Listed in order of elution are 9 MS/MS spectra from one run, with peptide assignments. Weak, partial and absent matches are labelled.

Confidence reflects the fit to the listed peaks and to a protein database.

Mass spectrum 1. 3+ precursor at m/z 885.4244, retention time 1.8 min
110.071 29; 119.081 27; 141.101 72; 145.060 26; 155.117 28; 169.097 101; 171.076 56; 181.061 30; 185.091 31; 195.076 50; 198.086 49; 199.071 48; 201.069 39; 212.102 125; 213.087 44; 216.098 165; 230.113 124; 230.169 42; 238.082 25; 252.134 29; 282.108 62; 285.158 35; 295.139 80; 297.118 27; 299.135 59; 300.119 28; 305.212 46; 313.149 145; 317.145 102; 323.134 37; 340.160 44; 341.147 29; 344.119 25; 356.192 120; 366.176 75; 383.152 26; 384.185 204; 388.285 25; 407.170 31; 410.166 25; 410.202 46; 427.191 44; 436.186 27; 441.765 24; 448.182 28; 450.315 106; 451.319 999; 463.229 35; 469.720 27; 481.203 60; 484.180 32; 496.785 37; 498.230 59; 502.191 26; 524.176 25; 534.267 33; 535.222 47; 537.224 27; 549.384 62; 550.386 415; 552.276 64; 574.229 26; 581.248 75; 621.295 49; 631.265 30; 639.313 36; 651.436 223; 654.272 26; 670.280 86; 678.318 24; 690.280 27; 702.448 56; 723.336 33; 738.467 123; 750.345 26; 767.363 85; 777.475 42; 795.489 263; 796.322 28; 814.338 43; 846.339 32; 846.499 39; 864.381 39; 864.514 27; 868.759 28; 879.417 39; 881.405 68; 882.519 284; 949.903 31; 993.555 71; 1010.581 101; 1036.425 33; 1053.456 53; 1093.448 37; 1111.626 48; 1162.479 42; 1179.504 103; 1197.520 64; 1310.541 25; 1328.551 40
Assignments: 451.319 [y1 +K(+304.21)] | 550.386 [y2 +V] | 651.436 [y3 +T] | 738.467 [y4 +S] | 795.489 [y5 +G] | 882.519 [y6 +S] | 441.765 [y6++] | 1010.581 [y7 +Q] | 1111.626 [y8 +T] | 169.097 [b2 +AP] | 384.185 [b4 +NT] | 552.276 [b6 +PA] | 639.313 [b7 +S] | 767.363 [b9 +GA] | 881.405 [b10 +N] | 1053.456 [b12 +GD] | 1197.520 [b14 +GS] | 1328.551 [b15 +M] | 777.475 [y5-H2O] | 864.514 [y6-H2O] | 993.555 [y7-NH3] | 496.785 [y7-H2O++] | 366.176 [b4-H2O] | 463.229 [b5-H2O] | 534.267 [b6-H2O] | 621.295 [b7-H2O] | 678.318 [b8-H2O] | 750.345 [b9-NH3] | 864.381 [b10-NH3] | 1036.425 [b12-NH3] | 1093.448 [b13-NH3] | 1179.504 [b14-H2O] | 1310.541 [b15-H2O] | 141.101 [a2] | 356.192 [a4] | 879.417 [parent-H2O+++] | 145.060 [internal SG] | 198.086 [internal NT-H2O] | 212.102 [internal PN] | 216.098 [internal NT] | 230.113 [internal QT] | 295.139 [internal PNT-H2O] | 299.135 [internal SQT-H2O] | 313.149 [internal PNT] | 317.145 [internal SQT] | 344.119 [internal NGDG] | 410.202 [internal PNTP] | 448.182 [internal MSQT] | 498.230 [internal PASGAN] | 305.212 [intact tag]
Possible sequences:
- APNTPASGANGDGSMSQTQSGSTVK(+304.21) (99%)
Calculated monoisotopic mass: 2653.2574 Da
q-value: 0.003
From protein: Protease 1 (P15636)
Organism: Achromobacter lyticus

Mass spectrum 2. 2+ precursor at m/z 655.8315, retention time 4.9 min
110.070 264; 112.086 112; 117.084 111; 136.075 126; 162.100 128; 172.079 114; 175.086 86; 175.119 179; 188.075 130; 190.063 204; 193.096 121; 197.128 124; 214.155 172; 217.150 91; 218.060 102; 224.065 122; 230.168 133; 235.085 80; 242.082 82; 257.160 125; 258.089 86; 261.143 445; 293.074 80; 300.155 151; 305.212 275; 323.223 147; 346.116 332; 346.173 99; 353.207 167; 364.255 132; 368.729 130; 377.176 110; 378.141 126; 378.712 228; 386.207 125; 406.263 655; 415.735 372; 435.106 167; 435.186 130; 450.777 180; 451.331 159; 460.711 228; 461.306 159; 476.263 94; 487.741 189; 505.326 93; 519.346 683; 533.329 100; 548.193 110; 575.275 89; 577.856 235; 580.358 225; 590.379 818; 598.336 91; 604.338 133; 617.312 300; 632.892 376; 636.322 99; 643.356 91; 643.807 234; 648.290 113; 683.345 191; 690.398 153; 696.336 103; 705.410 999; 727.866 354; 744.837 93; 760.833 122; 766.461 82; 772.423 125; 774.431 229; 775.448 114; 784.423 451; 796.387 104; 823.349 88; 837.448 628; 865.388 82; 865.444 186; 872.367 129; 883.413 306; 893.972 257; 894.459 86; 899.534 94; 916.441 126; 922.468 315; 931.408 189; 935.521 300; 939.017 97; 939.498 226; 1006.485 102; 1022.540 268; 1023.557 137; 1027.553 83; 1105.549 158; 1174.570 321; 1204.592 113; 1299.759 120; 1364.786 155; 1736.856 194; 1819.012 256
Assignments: 261.143 [y2 +LE] | 406.263 [b1 +(+304.21)-T] | 519.346 [b2 +I] | 590.379 [b3 +A] | 705.410 [b4 +D] | 865.444 [b5 +C(+57.02)] | 922.468 [b6 +G] | 837.448 [a5] | 300.155 [internal IAD] | 346.116 [internal C(+57.02)GQ] | 305.212 [intact tag]
Possible sequences:
- (+304.21)-TIADC(+57.02)GQLE (99%)
Calculated monoisotopic mass: 1309.6509 Da
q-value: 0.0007
From protein: Peptidyl-prolyl cis-trans isomerase A (PPIA, P62937)
Organism: Homo sapiens
Termini: one end was not made by the enzyme

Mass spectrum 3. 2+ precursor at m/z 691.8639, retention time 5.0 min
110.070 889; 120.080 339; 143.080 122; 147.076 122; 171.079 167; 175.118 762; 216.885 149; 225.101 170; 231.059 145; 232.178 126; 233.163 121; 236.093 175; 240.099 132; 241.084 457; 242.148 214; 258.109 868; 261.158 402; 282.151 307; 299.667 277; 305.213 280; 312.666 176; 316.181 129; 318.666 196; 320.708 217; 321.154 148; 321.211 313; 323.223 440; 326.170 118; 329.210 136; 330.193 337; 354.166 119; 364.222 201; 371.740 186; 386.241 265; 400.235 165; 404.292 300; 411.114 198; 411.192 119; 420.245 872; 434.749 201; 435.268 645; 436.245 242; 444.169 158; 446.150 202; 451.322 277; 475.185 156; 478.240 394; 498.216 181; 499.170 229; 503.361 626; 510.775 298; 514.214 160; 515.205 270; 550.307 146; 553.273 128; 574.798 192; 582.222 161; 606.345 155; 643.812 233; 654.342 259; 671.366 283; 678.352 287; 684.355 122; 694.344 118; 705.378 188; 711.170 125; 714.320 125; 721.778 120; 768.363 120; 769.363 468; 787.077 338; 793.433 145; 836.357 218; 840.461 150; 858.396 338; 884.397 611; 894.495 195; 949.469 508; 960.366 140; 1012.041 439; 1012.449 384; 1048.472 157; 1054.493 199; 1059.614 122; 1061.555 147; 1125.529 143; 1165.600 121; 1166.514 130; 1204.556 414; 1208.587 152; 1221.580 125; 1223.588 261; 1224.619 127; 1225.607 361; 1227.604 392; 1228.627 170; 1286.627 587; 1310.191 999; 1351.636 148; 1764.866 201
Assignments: 175.118 [y1 +R] | 435.268 [y3 +LF] | 550.307 [y4 +D] | 678.352 [y5 +Q] | 949.469 [y8 +AEA] | 705.378 [b4] | 1061.555 [b7 +QDL] | 606.345 [a3] | 120.080 [F immonium] | 305.213 [intact tag]
Possible sequences:
- (+304.21)-EAEAQDLFR (70%)

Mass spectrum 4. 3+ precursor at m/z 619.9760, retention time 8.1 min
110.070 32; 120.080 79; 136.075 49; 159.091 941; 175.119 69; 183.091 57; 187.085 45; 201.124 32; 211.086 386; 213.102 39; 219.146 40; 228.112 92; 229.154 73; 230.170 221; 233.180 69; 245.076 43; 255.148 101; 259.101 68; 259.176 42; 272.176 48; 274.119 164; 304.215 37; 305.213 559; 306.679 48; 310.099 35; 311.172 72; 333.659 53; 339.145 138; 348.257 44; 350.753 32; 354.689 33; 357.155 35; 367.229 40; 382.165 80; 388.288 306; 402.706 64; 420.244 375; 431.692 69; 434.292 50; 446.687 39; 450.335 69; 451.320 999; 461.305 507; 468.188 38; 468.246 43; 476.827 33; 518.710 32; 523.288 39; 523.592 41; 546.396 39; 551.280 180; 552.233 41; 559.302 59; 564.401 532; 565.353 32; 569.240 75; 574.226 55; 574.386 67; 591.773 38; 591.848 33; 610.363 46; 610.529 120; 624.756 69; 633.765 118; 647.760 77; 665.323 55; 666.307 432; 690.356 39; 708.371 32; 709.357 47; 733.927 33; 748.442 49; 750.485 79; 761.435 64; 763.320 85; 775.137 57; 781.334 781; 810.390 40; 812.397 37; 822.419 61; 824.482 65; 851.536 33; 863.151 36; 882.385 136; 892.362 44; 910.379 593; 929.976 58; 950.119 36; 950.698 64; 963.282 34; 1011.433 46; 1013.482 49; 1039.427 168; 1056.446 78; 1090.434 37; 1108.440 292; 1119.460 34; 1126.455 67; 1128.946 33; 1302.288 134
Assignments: nothing assigned
Possible sequences: no reliable match

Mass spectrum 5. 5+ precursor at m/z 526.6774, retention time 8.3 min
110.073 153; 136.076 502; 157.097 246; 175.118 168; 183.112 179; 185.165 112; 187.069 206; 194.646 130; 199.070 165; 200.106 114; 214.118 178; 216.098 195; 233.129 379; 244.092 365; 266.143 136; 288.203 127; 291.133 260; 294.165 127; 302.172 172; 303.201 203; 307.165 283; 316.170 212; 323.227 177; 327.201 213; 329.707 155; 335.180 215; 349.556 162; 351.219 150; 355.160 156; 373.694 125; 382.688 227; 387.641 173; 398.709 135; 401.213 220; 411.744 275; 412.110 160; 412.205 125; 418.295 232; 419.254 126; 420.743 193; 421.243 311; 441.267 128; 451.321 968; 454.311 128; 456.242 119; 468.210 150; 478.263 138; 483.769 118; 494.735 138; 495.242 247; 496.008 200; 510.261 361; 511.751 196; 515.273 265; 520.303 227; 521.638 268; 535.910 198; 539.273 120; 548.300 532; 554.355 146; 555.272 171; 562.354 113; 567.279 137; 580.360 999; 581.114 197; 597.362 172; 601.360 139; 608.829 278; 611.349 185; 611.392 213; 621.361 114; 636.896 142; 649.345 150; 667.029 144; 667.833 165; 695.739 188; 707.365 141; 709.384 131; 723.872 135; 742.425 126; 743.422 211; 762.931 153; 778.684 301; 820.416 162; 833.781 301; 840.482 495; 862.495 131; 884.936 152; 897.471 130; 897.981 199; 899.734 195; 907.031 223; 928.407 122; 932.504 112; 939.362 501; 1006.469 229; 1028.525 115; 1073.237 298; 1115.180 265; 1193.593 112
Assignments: 451.321 [y1 +K(+304.21)] | 580.360 [y2 +E] | 743.422 [y3 +Y] | 840.482 [y4 +P] | 420.743 [y4++] | 419.254 [b1 +(+304.21)-N] | 548.300 [b2 +E] | 649.345 [b3 +T] | 820.416 [b6 +GGG] | 1006.469 [b8 +EG] | 562.354 [y2-H2O] | 411.744 [y4-H2O++] | 520.303 [a2] | 621.361 [a3] | 216.098 [internal TGG] | 244.092 [internal GGE] | 327.201 [internal LVN] | 441.267 [internal VEVL] | 456.242 [internal LVNE] | 136.076 [Y immonium] | 421.243 [y4++ isotope]
Possible sequences:
- (+304.21)-NETGGGEGVEVLVNEPYEK(+304.21) with an M+1 precursor (98%)
Calculated monoisotopic mass: 2627.3576 Da
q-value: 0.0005
From protein: Phosphatidylinositol transfer protein alpha isoform (PITPNA, Q00169)
Organism: Homo sapiens

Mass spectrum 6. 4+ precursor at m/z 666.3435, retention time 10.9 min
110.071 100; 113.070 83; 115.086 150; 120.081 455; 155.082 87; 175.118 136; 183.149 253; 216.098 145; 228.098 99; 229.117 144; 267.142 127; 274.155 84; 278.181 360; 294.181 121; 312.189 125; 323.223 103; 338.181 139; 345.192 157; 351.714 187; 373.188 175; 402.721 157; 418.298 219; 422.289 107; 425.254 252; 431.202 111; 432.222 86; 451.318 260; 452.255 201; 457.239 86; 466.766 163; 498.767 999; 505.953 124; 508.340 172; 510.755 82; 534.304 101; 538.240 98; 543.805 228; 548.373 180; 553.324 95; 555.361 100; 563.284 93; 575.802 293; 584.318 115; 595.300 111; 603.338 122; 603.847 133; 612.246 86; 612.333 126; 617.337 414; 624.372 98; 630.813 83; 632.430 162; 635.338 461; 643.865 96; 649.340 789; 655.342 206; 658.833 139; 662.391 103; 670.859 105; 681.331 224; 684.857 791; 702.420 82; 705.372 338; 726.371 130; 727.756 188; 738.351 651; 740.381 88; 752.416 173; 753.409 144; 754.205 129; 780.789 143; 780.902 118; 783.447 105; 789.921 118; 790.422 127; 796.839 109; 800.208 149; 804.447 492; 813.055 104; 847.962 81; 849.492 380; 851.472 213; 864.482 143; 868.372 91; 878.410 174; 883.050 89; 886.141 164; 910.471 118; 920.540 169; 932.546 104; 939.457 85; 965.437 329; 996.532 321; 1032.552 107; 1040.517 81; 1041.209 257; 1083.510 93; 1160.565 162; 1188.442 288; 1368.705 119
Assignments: 175.118 [y1 +R] | 338.181 [y2 +Y] | 1083.510 [y9] | 418.298 [b1 +(+304.21)-L] | 555.361 [b2 +H] | 278.181 [b2++] | 702.420 [b3 +F] | 351.714 [b3++] | 849.492 [b4 +F] | 425.254 [b4++] | 996.532 [b5 +M(+15.99)] | 498.767 [b5++] | 575.802 [b7++ +PG] | 649.340 [b8++ +F] | 1368.705 [b9 +A] | 684.857 [b9++] | 789.921 [b11++ +PL] | 878.410 [y7-NH3] | 965.437 [y8-NH3] | 294.181 [internal PLT-H2O] | 312.189 [internal PLT] | 373.188 [internal PGFA] | 110.071 [H immonium] | 120.081 [F immonium] | 790.422 [b11++ isotope]
Possible sequences:
- (+304.21)-LHFFM(+15.99)PGFAPLTSRGSQQ(+0.98)YR with an M+1 precursor (60%)
- (+304.21)-LHFFM(+15.99)PGFAPLTSRGSQ(+0.98)QYR with an M+1 precursor (30%)

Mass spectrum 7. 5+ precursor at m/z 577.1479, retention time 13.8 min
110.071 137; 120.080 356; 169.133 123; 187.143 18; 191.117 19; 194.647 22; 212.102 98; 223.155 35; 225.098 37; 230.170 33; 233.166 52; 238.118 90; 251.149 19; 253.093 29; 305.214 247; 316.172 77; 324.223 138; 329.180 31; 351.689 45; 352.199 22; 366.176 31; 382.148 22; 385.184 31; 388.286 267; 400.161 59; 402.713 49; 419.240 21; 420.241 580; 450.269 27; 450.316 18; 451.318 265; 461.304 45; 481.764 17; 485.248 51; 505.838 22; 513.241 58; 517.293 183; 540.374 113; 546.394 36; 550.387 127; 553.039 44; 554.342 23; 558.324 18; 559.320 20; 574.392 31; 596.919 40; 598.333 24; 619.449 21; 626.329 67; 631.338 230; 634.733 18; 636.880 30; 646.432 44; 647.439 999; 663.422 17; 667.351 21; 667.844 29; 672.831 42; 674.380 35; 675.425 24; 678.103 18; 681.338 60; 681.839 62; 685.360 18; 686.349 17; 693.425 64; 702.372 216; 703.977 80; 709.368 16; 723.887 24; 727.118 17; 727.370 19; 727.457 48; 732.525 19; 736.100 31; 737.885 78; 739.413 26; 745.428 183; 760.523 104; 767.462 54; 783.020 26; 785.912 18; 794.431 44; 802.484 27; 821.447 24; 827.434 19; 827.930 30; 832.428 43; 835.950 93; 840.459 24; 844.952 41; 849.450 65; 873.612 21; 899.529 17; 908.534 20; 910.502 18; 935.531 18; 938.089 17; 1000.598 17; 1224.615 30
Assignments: 451.318 [y1 +K(+304.21)] | 550.387 [y2 +V] | 647.439 [y3 +P] | 324.223 [y3++] | 540.374 [y4++ +K(+304.21)] | 596.919 [y5++ +L] | 703.977 [y7++ +LT] | 760.523 [y8++ +L] | 553.039 [y9+++ +H] | 678.103 [y12+++ +LFD] | 727.118 [y13+++ +F] | 420.241 [b1 +(+304.21)-D] | 517.293 [b2 +P] | 631.338 [b3 +N] | 702.372 [b4 +A] | 849.450 [b5 +F] | 1224.615 [b8 +LFD] | 681.338 [b9++ +H] | 737.885 [b10++ +L] | 794.431 [b11++ +L] | 844.952 [b12++ +T] | 745.428 [b14+++ +LK(+304.21)] | 672.831 [b9-NH3++] | 785.912 [b11-NH3++] | 835.950 [b12-H2O++] | 674.380 [a4] | 821.447 [a5] | 212.102 [internal PN] | 223.155 [internal HL-CO] | 225.098 [internal DH-CO] | 251.149 [internal HL] | 253.093 [internal DH] | 366.176 [internal DHL] | 400.161 [internal FDH] | 513.241 [internal LFDH] | 546.394 [internal LK(+304.21)] | 110.071 [H immonium] | 120.080 [F immonium] | 305.214 [intact tag] | 681.839 [b9++ isotope] | 727.457 [y13+++ isotope]
Possible sequences:
- (+304.21)-DPNAFLFDHLLTLK(+304.21)PVK(+304.21) with an M+1 precursor (99%)
Calculated monoisotopic mass: 2879.7095 Da
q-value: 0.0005
From protein: Eukaryotic translation initiation factor 3 subunit M (EIF3M, Q7L2H7)
Organism: Homo sapiens

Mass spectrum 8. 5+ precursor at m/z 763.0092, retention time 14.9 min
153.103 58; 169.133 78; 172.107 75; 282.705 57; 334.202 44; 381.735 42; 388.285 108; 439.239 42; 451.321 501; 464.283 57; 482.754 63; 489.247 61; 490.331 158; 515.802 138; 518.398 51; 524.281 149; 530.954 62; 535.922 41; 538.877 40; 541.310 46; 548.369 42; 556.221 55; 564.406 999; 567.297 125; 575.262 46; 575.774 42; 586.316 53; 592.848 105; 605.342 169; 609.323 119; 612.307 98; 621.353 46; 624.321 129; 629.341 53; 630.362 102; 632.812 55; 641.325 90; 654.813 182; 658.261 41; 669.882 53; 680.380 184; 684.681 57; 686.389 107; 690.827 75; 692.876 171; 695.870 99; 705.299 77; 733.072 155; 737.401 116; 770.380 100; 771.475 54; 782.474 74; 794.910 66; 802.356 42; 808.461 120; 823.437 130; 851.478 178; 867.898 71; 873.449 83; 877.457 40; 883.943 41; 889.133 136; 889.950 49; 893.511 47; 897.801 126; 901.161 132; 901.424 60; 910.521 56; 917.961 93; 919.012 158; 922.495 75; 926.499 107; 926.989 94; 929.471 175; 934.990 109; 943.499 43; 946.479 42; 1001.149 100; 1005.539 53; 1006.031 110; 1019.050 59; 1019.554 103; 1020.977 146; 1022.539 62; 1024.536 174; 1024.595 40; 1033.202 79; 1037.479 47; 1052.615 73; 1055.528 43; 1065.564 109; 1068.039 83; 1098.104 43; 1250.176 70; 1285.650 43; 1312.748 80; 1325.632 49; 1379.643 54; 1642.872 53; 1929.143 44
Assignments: 451.321 [y1 +K(+304.21)] | 564.406 [y2 +I] | 282.705 [y2++] | 782.474 [y4 +SM] | 1024.595 [y6 +LE] | 692.876 [y9++ +TQM] | 567.297 [b2 +(+304.21)-MM] | 680.380 [b3 +I] | 737.401 [b4 +G] | 893.511 [b5 +R] | 1312.748 [y18-NH3++] | 575.774 [b7-H2O++]
Possible sequences:
- (+304.21)-MMIGRC(+57.02)N(+0.98)RAGK(+304.21)PVIC(+57.02)ATQMLESMIK(+304.21) with an M+2 precursor (50%)
- (+304.21)-MMIGRC(+57.02)NRAGK(+304.21)PVIC(+57.02)ATQ(+0.98)MLESMIK(+304.21) with an M+2 precursor (20%)
- (+304.21)-MMIGRC(+57.02)NRAGK(+304.21)PVIC(+57.02)ATQMLESMIK(+304.21) with an M+3 precursor (10%)
The extra dalton could be deamidation or an isotope peak.

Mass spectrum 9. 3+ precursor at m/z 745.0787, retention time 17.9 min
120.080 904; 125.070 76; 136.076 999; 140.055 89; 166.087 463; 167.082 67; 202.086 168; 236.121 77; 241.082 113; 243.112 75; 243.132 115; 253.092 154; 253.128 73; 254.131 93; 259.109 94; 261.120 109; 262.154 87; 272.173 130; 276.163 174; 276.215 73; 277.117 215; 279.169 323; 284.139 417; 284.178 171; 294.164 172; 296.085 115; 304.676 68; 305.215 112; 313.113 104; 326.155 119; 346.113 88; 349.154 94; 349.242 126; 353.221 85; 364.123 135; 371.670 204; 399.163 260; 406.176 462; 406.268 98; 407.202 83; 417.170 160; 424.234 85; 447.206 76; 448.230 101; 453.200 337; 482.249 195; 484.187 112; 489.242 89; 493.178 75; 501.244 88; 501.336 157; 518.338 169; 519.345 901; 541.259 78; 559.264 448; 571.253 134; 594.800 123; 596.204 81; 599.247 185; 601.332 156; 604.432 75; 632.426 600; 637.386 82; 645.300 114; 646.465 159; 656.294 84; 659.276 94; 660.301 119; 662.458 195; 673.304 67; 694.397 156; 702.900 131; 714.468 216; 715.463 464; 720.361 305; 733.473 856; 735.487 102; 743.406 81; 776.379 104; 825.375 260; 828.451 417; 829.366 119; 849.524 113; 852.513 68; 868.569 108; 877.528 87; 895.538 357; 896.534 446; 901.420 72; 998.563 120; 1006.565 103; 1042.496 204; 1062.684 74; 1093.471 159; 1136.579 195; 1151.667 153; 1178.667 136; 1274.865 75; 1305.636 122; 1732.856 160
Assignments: 166.087 [y1 +F] | 279.169 [y2 +L] | 406.268 [b1 +(+304.21)-T] | 519.345 [b2 +I] | 632.426 [b3 +I] | 733.473 [b4 +T] | 896.534 [b5 +Y] | 501.336 [b2-H2O] | 715.463 [b4-H2O] | 604.432 [a3] | 417.170 [internal QNSS] | 559.264 [internal PWFQ] | 673.304 [internal PWFQN] | 120.080 [F immonium] | 136.076 [Y immonium] | 305.215 [intact tag]
Possible sequences:
- (+304.21)-TIITYPWFQNSSVILF (85%)
Calculated monoisotopic mass: 2232.2155 Da
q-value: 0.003
Termini: one end was not made by the enzyme

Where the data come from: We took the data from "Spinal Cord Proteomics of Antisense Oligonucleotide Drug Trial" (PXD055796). The sample was prepared from Homo sapiens. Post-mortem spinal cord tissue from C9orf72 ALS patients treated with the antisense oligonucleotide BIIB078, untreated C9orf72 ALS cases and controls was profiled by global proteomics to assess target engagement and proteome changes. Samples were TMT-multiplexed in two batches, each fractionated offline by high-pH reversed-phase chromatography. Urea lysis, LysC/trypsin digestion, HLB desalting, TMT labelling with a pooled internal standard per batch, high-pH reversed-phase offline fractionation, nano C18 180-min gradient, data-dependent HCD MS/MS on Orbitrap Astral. Sample conditions: run type: fraction series; material: spinal cord tissue; extract: high-pH reversed-phase peptide fraction; fraction: 43. For digestion, trypsin was used. Acquisition: HCD on Orbitrap Astral.